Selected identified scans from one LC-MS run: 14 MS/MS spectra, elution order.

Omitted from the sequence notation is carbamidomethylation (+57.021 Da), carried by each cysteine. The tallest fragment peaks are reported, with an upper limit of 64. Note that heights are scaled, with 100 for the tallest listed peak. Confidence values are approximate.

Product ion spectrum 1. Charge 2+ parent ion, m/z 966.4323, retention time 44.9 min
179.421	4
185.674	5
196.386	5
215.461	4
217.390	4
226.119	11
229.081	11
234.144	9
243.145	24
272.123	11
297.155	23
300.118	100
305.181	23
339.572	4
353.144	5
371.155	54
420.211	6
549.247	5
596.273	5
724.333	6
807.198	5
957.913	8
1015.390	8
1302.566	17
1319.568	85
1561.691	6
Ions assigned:
229.081,b2+
234.144,y2+
243.145,internal NK
272.123,a3+
300.118,b3+
305.181,y3+
353.144,b4-H2O+
371.155,b4+
420.211,y4+
549.247,y5+
724.333,y13++
957.913,precursor-NH3++
1319.568,y12+
1561.691,y14+
Assignment: (ac)-ADAANKPTTENNNEDASK - 0.99
Modifications: acetylation on the N-terminus | Bond coverage: 9 of 17

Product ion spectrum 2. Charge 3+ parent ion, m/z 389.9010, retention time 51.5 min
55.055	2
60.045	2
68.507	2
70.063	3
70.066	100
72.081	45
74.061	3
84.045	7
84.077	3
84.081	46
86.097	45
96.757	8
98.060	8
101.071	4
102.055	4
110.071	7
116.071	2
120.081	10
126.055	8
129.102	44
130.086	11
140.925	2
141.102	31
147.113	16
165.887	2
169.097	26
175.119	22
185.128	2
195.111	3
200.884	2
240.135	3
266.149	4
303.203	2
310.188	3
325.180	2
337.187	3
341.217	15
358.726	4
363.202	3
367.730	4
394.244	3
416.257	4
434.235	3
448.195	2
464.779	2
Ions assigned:
70.066,imm P
74.061,y1++
84.081,imm K-NH3
129.102,y1-H2O+
130.086,y1-NH3+
141.102,a2+
147.113,y1+
169.097,b2+
195.111,internal PP
240.135,b3+
266.149,internal PAP
337.187,b4+
341.217,y3+
363.202,internal PAPP
367.730,y7++
394.244,internal PPAK
416.257,y8++
434.235,b5+
464.779,y9++
Assignment: APAPPPPAKPPK - 0.99
Modifications: none | Bond coverage: 6 of 11

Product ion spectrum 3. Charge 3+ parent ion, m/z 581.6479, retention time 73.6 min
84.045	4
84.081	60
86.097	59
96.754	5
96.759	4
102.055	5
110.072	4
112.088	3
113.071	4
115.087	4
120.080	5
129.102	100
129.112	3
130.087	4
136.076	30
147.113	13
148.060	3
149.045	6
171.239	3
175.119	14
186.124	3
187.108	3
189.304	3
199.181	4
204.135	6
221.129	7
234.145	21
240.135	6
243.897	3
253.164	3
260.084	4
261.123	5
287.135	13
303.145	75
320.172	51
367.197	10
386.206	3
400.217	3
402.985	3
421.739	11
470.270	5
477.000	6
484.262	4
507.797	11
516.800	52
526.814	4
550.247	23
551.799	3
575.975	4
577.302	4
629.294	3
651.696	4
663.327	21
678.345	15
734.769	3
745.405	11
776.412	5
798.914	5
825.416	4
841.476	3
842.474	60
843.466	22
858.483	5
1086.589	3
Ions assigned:
84.045,imm E-H2O
84.081,imm K-NH3
86.097,imm L/I
102.055,imm E
129.102,y1-H2O+
130.087,y1-NH3+
147.113,y1+
234.145,y2+
240.135,b2-H2O+
386.206,b4+
484.262,b10++
550.247,y6+
575.975,precursor-NH3+++
663.327,y7+
776.412,y8+
798.914,b17++
Assignment: KEGAKPGGELILGGSDSK - 0.90
Modifications: none | Bond coverage: 6 of 17

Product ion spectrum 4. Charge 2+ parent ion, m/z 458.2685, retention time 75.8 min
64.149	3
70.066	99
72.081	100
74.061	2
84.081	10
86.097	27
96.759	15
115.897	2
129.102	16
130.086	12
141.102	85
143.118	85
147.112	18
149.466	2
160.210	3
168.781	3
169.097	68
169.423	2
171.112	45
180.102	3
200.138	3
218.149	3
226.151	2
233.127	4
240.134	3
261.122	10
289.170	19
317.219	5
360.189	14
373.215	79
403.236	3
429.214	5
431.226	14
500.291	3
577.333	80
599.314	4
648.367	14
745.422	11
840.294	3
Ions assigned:
70.066,imm P
72.081,imm V
84.081,imm K-NH3
129.102,y1-H2O+
130.086,y1-NH3+
141.102,internal AP-CO
143.118,a2+
147.112,y1+
169.097,internal AP
171.112,b2+
200.138,y2-H2O+
218.149,y2+
233.127,internal PY-CO
240.134,internal APA
261.122,internal PY
289.170,y5++
317.219,y3+
360.189,internal PYV
373.215,y7++
429.214,internal PAPY
431.226,internal APYV
577.333,y5+
599.314,b6+
648.367,y6+
745.422,y7+
Assignment: VAPAPYVAK - 0.99
Modifications: none | Bond coverage: 6 of 8

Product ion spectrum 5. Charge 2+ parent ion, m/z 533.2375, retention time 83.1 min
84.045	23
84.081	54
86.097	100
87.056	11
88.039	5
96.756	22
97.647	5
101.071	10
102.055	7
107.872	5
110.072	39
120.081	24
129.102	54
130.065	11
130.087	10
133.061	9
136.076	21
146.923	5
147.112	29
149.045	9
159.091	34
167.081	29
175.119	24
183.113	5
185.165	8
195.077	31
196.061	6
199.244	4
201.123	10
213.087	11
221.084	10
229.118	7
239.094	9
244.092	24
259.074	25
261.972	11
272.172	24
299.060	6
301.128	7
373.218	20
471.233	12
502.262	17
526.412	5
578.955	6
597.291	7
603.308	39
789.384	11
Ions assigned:
84.045,imm E-H2O
102.055,a1+
159.091,imm W
175.119,y1+
213.087,b2-CH4SO+
259.074,b2-H2O+
272.172,y2+
373.218,y3+
502.262,y4+
603.308,y5+
789.384,y6+
Assignment: EM(ox)WTETPR - 0.99
Modifications: oxidation on M2 | Bond coverage: 6 of 7

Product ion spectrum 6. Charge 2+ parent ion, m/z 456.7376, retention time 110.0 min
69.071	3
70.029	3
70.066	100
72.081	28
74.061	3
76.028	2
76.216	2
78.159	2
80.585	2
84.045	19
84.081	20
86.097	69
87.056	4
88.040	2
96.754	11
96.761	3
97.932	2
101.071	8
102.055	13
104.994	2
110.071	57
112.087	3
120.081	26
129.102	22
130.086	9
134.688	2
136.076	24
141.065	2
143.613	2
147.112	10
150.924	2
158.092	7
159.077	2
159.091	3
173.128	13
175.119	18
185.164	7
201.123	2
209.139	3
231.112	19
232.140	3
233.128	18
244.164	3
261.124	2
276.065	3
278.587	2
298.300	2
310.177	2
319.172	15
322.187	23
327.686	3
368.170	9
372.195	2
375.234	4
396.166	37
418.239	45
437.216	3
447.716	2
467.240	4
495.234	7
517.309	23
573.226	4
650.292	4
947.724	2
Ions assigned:
72.081,imm V
84.045,a1+
101.071,imm Q
110.071,imm H
112.087,imm R-NH3
120.081,imm F
158.092,y1-NH3+
175.119,y1+
231.112,a2+
232.140,y2+
319.172,y3+
327.686,y6++
368.170,a3+
396.166,b3+
418.239,y4+
467.240,a4+
495.234,b4+
517.309,y5+
Assignment: (pyro)-QFHVVSGR - 0.99
Modifications: cyclisation to pyroglutamate on the N-terminus | Bond coverage: 6 of 7

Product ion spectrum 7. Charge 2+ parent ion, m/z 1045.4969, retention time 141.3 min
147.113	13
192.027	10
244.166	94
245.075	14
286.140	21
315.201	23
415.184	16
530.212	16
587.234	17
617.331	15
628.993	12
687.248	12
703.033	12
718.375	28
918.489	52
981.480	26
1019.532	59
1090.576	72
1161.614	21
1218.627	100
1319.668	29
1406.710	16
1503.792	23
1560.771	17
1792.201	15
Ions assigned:
147.113,y1+
244.166,y2+
245.075,internal DE
286.140,b3+
315.201,y3+
415.184,b4+
530.212,b5+
587.234,b6+
617.331,y6+
718.375,y7+
918.489,y9+
1019.532,y10+
1090.576,y11+
1161.614,y12+
1218.627,y13+
1319.668,y14+
1406.710,y15+
1503.792,y16+
1560.771,y17+
Assignment: LGDEDGPSTGAATSLTSSQAPK - 0.99
Modifications: none | Bond coverage: 16 of 21

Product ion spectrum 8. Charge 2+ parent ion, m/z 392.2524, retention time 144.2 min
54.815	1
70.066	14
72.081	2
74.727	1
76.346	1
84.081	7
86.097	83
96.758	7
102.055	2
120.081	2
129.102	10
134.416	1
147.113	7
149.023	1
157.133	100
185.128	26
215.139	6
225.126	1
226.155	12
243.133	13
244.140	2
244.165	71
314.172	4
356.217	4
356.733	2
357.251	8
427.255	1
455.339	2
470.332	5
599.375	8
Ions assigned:
70.066,imm P
84.081,imm K-NH3
86.097,imm L/I
102.055,imm E
129.102,y1-H2O+
147.113,y1+
157.133,a2+
185.128,b2+
215.139,internal LE-CO
226.155,y2-H2O+
243.133,internal LE
244.165,y2+
314.172,b3+
356.217,internal LEI
356.733,y6++
357.251,y3+
427.255,b4+
470.332,y4+
599.375,y5+
Assignment: ALEIIPK - 0.99
Modifications: none | Bond coverage: 6 of 6

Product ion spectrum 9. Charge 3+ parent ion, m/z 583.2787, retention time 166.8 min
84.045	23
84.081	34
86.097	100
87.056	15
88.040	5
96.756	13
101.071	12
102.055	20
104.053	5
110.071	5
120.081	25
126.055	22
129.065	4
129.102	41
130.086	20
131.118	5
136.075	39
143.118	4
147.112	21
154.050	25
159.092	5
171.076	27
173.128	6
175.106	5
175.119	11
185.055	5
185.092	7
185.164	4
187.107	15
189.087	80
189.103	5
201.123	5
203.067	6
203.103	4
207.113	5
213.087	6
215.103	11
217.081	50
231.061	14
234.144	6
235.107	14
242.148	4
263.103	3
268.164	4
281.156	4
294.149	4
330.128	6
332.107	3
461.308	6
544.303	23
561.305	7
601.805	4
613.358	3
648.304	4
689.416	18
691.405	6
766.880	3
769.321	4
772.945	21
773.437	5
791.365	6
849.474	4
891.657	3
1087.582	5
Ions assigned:
84.045,imm E-H2O
84.081,imm K-NH3
86.097,imm L/I
88.040,imm D
102.055,imm E
129.102,y1-H2O+
130.086,y1-NH3+
147.112,y1+
189.087,a2+
217.081,b2+
234.144,y2+
330.128,internal DDV
332.107,b3+
461.308,y4+
544.303,y10++
689.416,y6+
Assignment: SEDDVDPDSVIDKVSK - 0.99
Modifications: none | Bond coverage: 7 of 15

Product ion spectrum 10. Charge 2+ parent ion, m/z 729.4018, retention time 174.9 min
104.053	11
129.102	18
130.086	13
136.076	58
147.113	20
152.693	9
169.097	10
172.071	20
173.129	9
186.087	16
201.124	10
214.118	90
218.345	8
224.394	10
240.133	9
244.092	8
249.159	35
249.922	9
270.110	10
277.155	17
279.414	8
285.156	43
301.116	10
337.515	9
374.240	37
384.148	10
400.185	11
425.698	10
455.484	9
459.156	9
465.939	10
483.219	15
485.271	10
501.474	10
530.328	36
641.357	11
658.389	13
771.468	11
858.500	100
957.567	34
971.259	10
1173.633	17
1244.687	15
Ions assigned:
129.102,y1-H2O+
130.086,y1-NH3+
147.113,y1+
173.129,internal TV-CO
186.087,internal NA
201.124,internal TV
214.118,b2+
285.156,b3+
301.116,internal NAD
374.240,y3+
400.185,b4+
483.219,b5-H2O+
530.328,y5+
641.357,y6-NH3+
658.389,y6+
771.468,y7+
858.500,y8+
957.567,y9+
1173.633,y11+
1244.687,y12+
Assignment: VNADTVSIQGVNIK - 0.99
Modifications: none | Bond coverage: 10 of 13

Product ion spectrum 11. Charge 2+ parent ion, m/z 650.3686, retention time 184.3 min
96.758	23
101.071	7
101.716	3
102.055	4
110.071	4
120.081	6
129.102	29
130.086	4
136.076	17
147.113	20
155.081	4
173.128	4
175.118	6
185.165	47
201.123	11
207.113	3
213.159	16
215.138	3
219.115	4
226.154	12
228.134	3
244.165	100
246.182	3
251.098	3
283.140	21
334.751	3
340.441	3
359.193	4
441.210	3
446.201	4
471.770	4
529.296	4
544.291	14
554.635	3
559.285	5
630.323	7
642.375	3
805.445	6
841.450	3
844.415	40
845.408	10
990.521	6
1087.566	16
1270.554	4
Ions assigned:
101.071,imm Q
129.102,y1-H2O+
130.086,y1-NH3+
136.076,imm Y
147.113,y1+
155.081,internal PG
185.165,a2+
213.159,b2+
226.154,y2-H2O+
244.165,y2+
283.140,internal PGQ
359.193,y3+
446.201,internal PGQY
529.296,y5+
544.291,y10++
559.285,internal PGQYL
630.323,internal PGQYLA
642.375,y6+
805.445,y7+
990.521,y9+
1087.566,y10+
Assignment: IVPGQYLAVDPK - 0.99
Modifications: none | Bond coverage: 8 of 11

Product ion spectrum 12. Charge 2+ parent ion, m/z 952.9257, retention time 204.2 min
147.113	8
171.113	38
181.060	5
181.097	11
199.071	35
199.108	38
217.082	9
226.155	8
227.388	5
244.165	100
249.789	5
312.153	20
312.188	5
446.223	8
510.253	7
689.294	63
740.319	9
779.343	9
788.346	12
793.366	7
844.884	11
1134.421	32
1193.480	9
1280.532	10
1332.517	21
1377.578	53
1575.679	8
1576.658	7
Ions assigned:
147.113,y1+
171.113,internal PT-CO
181.097,internal PT-H2O
199.071,b2-H2O+
199.108,internal PT
217.082,b2+
226.155,y2-H2O+
244.165,y2+
312.153,b3-H2O+
446.223,y4+
510.253,b5-H2O+
689.294,y13++
779.343,y15-H2O++
788.346,y15++
844.884,y16++
1280.532,y12+
1377.578,y13+
1575.679,y15+
Assignment: ESLPTPSDDADSLMSDPK - 0.90
Modifications: none | Bond coverage: 7 of 17

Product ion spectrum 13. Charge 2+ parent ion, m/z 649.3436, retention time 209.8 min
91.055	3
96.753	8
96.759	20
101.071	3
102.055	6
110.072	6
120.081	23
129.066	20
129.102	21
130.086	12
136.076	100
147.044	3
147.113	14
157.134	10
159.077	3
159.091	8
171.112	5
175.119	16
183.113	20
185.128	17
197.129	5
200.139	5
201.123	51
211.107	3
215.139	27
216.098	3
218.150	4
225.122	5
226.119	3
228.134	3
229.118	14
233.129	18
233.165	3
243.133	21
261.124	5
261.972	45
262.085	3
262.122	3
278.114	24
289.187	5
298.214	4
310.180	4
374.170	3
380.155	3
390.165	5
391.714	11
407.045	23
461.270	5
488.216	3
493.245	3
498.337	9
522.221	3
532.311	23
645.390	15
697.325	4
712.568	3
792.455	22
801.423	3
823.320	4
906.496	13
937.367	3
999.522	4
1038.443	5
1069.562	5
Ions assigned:
102.055,a1+
120.081,imm F
129.102,y1-H2O+
130.086,y1-NH3+
136.076,imm Y
147.113,y1+
157.134,internal LA-CO
185.128,internal LA
200.139,y2-H2O+
201.123,a2+
211.107,b2-H2O+
218.150,y2+
229.118,b2+
278.114,internal YN
289.187,y3+
374.170,b3-H2O+
461.270,y5+
488.216,b4-H2O+
532.311,y6+
645.390,y7+
792.455,y8+
906.496,y9+
1069.562,y10+
Assignment: EVYNFLATAAAK - 0.99
Modifications: none | Bond coverage: 9 of 11

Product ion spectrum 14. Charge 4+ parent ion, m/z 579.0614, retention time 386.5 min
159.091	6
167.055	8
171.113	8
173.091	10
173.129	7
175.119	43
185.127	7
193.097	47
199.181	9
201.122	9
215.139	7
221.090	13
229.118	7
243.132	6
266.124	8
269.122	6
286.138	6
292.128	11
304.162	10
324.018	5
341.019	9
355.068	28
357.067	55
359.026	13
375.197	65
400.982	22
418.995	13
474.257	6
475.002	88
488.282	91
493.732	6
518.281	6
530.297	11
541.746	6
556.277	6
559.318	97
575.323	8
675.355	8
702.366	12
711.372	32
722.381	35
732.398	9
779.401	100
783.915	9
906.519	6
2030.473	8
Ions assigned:
171.113,internal VA
173.091,internal TA
175.119,y1+
185.127,internal AL
193.097,internal GY-CO
215.139,internal IT
221.090,internal GY
266.124,b2+
286.138,internal DGI
292.128,internal GYA
304.162,y2+
375.197,y3+
488.282,y4+
530.297,b10-H2O++
559.318,y5+
702.366,b14-H2O++
711.372,b14++
722.381,y6+
779.401,y7+
Assignment: HQDKVALITAATDGIGYAIAER - 0.90
Modifications: none | Bond coverage: 9 of 21

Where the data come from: In terms of species, the sample is from Trichoplax sp. H2. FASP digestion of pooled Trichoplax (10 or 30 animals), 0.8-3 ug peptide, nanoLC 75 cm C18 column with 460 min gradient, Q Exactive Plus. Recorded for this sample: material: whole animals. The digest was prepared with trypsin. Fragmented by HCD.